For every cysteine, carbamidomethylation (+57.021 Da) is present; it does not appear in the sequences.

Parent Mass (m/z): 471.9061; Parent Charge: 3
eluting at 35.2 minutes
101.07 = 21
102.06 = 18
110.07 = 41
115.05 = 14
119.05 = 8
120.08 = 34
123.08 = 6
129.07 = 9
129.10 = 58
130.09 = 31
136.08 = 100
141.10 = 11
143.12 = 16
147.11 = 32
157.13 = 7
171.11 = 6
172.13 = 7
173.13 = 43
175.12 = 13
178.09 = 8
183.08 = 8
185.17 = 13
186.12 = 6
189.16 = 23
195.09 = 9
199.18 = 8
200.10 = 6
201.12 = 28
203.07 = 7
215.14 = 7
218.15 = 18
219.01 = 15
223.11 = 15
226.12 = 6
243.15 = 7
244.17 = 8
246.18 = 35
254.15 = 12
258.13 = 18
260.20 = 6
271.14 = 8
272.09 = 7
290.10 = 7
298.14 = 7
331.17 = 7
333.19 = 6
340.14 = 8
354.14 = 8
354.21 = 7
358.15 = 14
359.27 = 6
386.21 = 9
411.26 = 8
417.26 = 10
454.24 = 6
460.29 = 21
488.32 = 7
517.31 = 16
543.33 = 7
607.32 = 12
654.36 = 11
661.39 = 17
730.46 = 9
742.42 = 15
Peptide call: YSDSLLQM[Oxidation]K[GG]AK, 0.90
Modifications: oxidation on M8 and a diglycine remnant of ubiquitin on K9
Chemical formula: C60H100N16O21S
Monoisotopic mass: 1412.6970 Da
Precursor mass error: -0.3 ppm
Bonds covered: 4 of 10
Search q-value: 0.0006
Source protein: Ras association domain-containing protein 9 (RASSF9, O75901)
Protein positions: 345-355
Species: Homo sapiens
Measured neutral mass: 1412.696 Da
Stretches of unproven order: Y1-Q7
Peak labels:
147.11  y1
218.15  y2
460.29  y3
607.32  y4
129.10  y1-H2O
130.09  y1-NH3
201.12  y2-NH3
543.33  y4-CH4SO
223.11  a2
272.09  int SDS-H2O
290.10  int SDS
101.07  imm Q
136.08  imm Y

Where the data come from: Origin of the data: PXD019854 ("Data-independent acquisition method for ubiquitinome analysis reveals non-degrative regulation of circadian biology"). The sample derives from Homo sapiens. Sample details: strain: U2OS; material: cells; treatment: MG132 (proteasome inhibitor); dose: 10 µM; time: 4 h; medium: DMEM with 10% fetal bovine serum; extract: diGly (K-ε-GG) antibody enrichment; fraction: pool P1. enzyme=trypsin. The peptide ions were fragmented by HCD; the mass spectrometer was Q Exactive.